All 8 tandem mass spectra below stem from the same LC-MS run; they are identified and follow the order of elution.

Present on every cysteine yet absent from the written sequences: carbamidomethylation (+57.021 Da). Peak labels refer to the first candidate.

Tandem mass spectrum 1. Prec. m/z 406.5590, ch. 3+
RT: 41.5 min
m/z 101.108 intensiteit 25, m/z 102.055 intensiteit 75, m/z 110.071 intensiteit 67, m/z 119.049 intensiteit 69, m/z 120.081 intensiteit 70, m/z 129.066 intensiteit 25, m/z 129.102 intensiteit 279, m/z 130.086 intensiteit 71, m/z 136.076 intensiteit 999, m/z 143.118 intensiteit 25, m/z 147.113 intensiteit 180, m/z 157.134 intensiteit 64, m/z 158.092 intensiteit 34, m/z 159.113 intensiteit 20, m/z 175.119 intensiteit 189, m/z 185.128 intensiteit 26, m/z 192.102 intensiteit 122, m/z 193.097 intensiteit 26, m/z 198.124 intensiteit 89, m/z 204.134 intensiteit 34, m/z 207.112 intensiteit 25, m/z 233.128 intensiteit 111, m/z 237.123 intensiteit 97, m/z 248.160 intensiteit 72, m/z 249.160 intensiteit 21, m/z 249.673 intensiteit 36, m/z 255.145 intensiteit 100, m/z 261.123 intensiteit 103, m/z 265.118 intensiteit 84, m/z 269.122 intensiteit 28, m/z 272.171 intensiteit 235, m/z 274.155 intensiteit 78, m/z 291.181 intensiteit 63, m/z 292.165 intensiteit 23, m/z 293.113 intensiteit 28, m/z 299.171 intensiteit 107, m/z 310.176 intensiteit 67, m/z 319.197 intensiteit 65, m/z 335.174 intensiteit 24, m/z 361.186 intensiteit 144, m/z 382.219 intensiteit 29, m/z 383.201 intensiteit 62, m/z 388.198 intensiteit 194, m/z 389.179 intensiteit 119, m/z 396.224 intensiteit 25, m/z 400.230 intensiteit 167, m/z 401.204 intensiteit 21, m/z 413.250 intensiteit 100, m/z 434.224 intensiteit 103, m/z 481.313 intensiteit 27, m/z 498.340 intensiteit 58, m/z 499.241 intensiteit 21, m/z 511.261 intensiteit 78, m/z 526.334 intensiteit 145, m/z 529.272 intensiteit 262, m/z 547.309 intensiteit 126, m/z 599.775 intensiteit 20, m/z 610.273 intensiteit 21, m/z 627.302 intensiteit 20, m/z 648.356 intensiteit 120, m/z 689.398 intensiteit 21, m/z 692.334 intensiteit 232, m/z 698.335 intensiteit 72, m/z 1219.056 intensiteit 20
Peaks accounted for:
| m/z | ion |
|---|---|
| 136.076 | immonium Y |
| 529.272 | y4 |
| 272.171 | y2 |
| 692.334 | y5 |
| 175.119 | y1 |
| 400.230 | y3 |
| 526.334 | b5 |
| 299.171 | QGI internal |
| 413.250 | b4 |
| 255.145 | y2-NH3 |
| 198.124 | b4-H2O++ |
| 265.118 | YE-CO internal |
| 511.261 | y4-H2O |
| 102.055 | immonium E |
| 383.201 | y3-NH3 |
| 498.340 | a5 |
| 158.092 | y1-NH3 |
| 382.219 | y3-H2O |
| 293.113 | YE internal |
| 396.224 | b4-NH3 |
| 101.108 | a1 |
| 689.398 | b6 |
Best candidate: KVQGIYEQPR
Confidence: confident
Lower-ranked matches: none close
Chemical formula: C54H88N16O16

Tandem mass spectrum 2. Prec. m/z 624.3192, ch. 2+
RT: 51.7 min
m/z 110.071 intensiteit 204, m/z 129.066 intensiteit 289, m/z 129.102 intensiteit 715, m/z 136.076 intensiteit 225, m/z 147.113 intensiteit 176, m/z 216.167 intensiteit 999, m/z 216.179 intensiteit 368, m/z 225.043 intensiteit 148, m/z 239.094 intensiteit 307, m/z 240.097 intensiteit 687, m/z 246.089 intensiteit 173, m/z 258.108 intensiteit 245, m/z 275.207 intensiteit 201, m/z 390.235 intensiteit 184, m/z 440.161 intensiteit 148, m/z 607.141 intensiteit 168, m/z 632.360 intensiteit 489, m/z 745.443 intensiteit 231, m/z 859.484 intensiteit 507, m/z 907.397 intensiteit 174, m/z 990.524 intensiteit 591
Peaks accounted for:
| m/z | ion |
|---|---|
| 129.102 | y1-H2O |
| 240.097 | b2-H2O |
| 990.524 | y8 |
| 859.484 | y7 |
| 632.360 | y5 |
| 258.108 | b2 |
| 745.443 | y6 |
| 275.207 | y2 |
| 390.235 | y3 |
| 147.113 | y1 |
| 246.089 | MN internal |
Best candidate: EQMNIEIDKK
Confidence: confident
Lower-ranked matches: none close
Chemical formula: C52H90N14O19S

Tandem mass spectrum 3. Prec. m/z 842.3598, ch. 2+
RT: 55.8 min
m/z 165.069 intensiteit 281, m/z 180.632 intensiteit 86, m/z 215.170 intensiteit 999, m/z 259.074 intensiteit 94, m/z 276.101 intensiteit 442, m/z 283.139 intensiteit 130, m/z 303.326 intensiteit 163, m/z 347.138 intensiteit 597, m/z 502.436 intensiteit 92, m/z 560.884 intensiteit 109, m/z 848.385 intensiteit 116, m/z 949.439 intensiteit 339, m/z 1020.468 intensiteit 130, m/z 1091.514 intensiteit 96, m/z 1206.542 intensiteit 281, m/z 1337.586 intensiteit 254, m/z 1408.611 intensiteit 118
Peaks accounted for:
| m/z | ion |
|---|---|
| 347.138 | b3 |
| 276.101 | b2 |
| 949.439 | y9 |
| 1206.542 | y12 |
| 1337.586 | y13 |
| 1020.468 | y10 |
| 283.139 | b3-CH4SO |
| 1408.611 | y14 |
| 848.385 | y8 |
| 1091.514 | y11 |
| 259.074 | b2-NH3 |
Best candidate: M(ox)QAMDAATNNAGDMVK
Confidence: fairly confident
Lower-ranked matches: none close
Chemical formula: C65H110N20O26S3

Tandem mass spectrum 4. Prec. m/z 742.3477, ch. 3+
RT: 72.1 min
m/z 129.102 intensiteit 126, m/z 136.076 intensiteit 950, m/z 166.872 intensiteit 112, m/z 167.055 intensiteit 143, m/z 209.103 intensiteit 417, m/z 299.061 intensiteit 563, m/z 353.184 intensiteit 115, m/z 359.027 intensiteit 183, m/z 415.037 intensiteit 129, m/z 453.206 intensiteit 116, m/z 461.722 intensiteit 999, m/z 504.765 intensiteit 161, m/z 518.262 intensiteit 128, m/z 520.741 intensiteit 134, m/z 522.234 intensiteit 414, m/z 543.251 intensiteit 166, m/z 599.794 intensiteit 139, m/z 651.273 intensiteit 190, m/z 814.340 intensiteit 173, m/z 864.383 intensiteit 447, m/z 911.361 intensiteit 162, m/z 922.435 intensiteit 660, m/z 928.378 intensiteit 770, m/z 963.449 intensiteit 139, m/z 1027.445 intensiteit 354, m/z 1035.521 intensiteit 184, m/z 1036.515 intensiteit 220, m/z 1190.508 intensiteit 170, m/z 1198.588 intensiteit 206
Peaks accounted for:
| m/z | ion |
|---|---|
| 461.722 | b9++ |
| 136.076 | immonium Y |
| 928.378 | y7 |
| 922.435 | b9 |
| 864.383 | y7-CH4SO |
| 209.103 | b2 |
| 522.234 | y4 |
| 1027.445 | y8 |
| 1036.515 | b10 isotope |
| 1198.588 | b11 |
| 651.273 | y5 |
| 1035.521 | b10 |
| 814.340 | y6 |
| 1190.508 | y9 |
| 911.361 | y7-NH3 |
| 599.794 | b11++ |
| 963.449 | y8-CH4SO |
| 518.262 | b10++ |
| 129.102 | y1-H2O |
| 453.206 | b9-NH3++ |
Best candidate: AHKGDQIGDIYVNYENNM(ox)K
Confidence: fairly confident
Lower-ranked matches: none close
Chemical formula: C95H145N27O33S

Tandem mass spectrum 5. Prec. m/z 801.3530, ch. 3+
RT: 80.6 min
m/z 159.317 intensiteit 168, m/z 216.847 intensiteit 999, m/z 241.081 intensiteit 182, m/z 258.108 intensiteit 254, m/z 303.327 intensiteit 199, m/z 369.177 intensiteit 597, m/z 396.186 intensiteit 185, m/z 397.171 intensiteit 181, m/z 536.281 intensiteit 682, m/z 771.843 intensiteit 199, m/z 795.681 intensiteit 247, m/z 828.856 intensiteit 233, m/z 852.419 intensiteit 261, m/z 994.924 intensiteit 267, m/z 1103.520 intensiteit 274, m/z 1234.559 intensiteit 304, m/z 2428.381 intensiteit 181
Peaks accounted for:
| m/z | ion |
|---|---|
| 536.281 | y4 |
| 1234.559 | y11 |
| 1103.520 | y10 |
| 994.924 | y18++ |
| 852.419 | y7 |
| 258.108 | b2 |
| 795.681 | parent-NH3+++ |
| 828.856 | y15++ |
| 396.186 | b4-H2O |
| 241.081 | b2-NH3 |
| 397.171 | b4-NH3 |
Best candidate: QEGVFNADSGYMGGHTTNPTYR
Confidence: fairly confident
Lower-ranked matches: none close
Chemical formula: C102H148N30O36S

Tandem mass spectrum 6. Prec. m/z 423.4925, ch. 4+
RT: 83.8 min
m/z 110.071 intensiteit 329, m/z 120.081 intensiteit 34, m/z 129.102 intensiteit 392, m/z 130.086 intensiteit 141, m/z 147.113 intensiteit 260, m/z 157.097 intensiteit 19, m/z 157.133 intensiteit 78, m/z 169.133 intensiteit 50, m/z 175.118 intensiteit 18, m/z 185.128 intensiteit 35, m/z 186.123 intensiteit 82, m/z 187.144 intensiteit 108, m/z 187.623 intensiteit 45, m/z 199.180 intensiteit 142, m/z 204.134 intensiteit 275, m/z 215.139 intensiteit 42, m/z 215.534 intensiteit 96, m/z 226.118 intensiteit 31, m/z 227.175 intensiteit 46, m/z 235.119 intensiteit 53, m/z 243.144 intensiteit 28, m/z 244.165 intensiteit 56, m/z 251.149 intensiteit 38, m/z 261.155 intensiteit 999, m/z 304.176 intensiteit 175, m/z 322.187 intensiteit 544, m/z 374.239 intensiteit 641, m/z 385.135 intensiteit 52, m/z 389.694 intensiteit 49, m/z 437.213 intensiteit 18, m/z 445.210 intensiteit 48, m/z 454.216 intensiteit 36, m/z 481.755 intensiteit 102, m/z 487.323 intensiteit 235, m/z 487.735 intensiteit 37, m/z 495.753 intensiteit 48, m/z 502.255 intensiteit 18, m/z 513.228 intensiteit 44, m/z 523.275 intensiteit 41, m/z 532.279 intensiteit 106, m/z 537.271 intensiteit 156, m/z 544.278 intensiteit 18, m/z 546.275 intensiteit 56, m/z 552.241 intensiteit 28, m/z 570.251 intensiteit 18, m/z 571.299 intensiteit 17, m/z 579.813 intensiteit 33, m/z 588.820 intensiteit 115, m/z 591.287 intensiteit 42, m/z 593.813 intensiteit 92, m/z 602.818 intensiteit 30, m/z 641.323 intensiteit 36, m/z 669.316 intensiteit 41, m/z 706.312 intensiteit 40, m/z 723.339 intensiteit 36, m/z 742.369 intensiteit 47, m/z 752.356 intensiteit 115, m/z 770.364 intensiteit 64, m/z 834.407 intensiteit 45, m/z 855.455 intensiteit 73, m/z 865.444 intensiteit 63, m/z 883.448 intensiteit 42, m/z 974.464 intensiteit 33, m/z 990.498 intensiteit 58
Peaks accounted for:
| m/z | ion |
|---|---|
| 261.155 | y3 |
| 374.239 | y4 |
| 322.187 | b3 |
| 129.102 | y1-H2O |
| 110.071 | immonium H |
| 204.134 | y2 |
| 147.113 | y1 |
| 487.323 | y5 |
| 304.176 | b3-H2O |
| 537.271 | b11-H2O++ |
| 199.180 | IL-CO internal |
| 130.086 | y1-NH3 |
| 187.144 | TI-CO internal |
| 593.813 | b12-H2O++ |
| 186.123 | y2-H2O |
| 157.133 | a2 |
| 990.498 | b10 |
| 546.275 | b11++ |
| 244.165 | y5++ |
| 235.119 | HP internal |
| 385.135 | PGDD internal |
| 495.753 | b10++ |
| 227.175 | IL internal |
| 187.623 | y4++ |
| 834.407 | b8 |
| 513.228 | PGDDK internal |
| 215.139 | TI internal |
| 591.287 | b6 |
| 706.312 | b7 |
| 251.149 | LH internal |
| 185.128 | b2 |
| 602.818 | b12++ |
| 243.144 | y3-H2O |
| 157.097 | GV internal |
| 437.213 | b9-H2O++ |
| 570.251 | PGDDKG internal |
Best candidate: ALHPGDDKGVTILIGGK
Confidence: confident
Lower-ranked matches: none close
Chemical formula: C75H127N21O23

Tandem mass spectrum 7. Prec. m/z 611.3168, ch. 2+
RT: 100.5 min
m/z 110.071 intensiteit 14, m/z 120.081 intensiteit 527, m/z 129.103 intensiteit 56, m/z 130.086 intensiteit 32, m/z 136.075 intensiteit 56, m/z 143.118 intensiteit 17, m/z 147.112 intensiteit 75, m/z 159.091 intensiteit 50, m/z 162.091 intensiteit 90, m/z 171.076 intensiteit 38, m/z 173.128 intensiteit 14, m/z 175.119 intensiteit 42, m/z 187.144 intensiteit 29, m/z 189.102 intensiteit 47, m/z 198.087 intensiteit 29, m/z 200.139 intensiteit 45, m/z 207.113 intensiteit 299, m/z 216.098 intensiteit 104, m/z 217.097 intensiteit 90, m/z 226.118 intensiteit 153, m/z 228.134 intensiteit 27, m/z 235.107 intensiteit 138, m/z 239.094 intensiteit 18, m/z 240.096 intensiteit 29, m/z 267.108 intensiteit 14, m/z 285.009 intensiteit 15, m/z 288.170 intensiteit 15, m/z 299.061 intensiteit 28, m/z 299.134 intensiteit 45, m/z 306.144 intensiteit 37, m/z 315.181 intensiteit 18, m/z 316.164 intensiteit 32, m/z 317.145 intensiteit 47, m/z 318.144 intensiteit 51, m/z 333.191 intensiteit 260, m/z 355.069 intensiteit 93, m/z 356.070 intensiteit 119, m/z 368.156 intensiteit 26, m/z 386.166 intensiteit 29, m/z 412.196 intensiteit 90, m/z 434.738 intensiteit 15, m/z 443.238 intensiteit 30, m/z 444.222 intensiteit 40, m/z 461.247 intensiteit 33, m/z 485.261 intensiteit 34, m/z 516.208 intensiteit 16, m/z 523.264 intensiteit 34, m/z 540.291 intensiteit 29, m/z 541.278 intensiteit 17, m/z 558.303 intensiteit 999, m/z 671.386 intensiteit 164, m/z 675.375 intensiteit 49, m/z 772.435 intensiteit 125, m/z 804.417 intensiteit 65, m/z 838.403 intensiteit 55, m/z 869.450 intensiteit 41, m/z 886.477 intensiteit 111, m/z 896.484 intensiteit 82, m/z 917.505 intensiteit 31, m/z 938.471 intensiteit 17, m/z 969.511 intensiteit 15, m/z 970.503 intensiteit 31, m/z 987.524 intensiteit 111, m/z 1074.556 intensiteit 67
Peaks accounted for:
| m/z | ion |
|---|---|
| 558.303 | y4 |
| 120.081 | immonium F |
| 207.113 | a2 |
| 333.191 | y2 |
| 671.386 | y5 |
| 226.118 | PQ internal |
| 235.107 | b2 |
| 772.435 | y6 |
| 987.524 | y8 |
| 886.477 | y7 |
| 216.098 | TN internal |
| 412.196 | PQW internal |
| 217.097 | b2-H2O |
| 147.112 | y1 |
| 1074.556 | y9 |
| 129.103 | y1-H2O |
| 318.144 | b3-H2O |
| 159.091 | immonium W |
| 317.145 | TNT internal |
| 299.134 | TNT-H2O internal |
| 869.450 | y7-NH3 |
| 444.222 | y3-NH3 |
| 485.261 | y8-H2O++ |
| 461.247 | y3 |
| 130.086 | y1-NH3 |
| 316.164 | y2-NH3 |
| 970.503 | y8-NH3 |
| 443.238 | y3-H2O |
| 198.087 | TN-H2O internal |
| 540.291 | y4-H2O |
| 315.181 | y2-H2O |
| 541.278 | y4-NH3 |
| 969.511 | y8-H2O |
| 434.738 | y7-H2O++ |
Best candidate: FSTNTLPQWK
Confidence: confident
Lower-ranked matches: none close
Chemical formula: C57H84N14O16

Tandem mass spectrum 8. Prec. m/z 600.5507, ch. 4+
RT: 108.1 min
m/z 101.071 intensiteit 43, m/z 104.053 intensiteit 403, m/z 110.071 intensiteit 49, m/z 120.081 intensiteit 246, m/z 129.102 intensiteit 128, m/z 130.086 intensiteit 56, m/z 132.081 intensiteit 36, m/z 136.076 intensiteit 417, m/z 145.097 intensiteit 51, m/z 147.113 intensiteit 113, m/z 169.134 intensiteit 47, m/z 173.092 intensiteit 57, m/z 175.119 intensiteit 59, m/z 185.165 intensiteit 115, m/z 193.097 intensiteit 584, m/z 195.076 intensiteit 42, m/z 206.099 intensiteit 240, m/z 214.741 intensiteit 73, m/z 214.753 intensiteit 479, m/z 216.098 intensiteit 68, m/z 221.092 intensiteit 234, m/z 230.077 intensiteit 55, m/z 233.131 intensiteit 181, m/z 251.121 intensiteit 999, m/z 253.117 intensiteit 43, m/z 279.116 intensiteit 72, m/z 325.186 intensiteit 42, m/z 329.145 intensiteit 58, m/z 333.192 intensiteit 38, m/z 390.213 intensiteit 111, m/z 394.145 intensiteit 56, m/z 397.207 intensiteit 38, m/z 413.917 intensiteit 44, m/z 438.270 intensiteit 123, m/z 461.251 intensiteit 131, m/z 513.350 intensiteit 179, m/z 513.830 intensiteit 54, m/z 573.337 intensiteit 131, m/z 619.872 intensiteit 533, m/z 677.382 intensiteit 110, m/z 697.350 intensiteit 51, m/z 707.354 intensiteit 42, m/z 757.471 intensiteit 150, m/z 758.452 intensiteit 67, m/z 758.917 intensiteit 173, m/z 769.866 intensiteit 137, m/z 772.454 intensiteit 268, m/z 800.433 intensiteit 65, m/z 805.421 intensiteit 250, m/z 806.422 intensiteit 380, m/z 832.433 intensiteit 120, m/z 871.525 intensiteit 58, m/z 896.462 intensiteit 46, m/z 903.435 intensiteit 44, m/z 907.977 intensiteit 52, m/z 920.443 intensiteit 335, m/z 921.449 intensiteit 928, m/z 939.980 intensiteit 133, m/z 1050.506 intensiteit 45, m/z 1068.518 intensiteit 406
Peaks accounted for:
| m/z | ion |
|---|---|
| 193.097 | a2 |
| 619.872 | y10++ |
| 136.076 | immonium Y |
| 104.053 | immonium M |
| 120.081 | immonium F |
| 221.092 | b2 |
| 513.350 | y4 |
| 758.917 | y12++ |
| 757.471 | y6 |
| 939.980 | y15++ |
| 832.433 | y13++ |
| 677.382 | y11++ |
| 800.433 | y13-CH4SO++ |
| 175.119 | y1 |
| 513.830 | y8++ |
| 907.977 | y15-CH4SO++ |
| 896.462 | y14++ |
| 101.071 | immonium Q |
Best candidate: GYATQSQM(ox)YDPDRIPFPLKR
Confidence: confident
Lower-ranked matches: none close
Chemical formula: C107H163N29O32S
Probable co-eluting peptide: MFDGSSIAGWK [z=2] - y1 147.113, b2 279.116, y2 333.192, y3 390.213, b3 394.145, y4 461.251, y8 805.421, y9 920.443

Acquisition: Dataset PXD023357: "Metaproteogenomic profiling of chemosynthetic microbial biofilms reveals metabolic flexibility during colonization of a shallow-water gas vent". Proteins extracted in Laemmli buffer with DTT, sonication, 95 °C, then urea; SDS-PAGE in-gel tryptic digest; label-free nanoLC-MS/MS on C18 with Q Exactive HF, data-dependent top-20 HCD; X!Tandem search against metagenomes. Sample details: organism: microbial mat metagenome (Epsilon- and Gammaproteobacteria); material: filamentous microbial biofilm; setting: shallow-water marine gas vent, about 3 m depth; extract: total protein, Laemmli buffer and urea, in-gel trypsin digest; method: label-free nanoLC-MS/MS, C18, Q Exactive HF, data-dependent acquisition. Digestion was done with trypsin.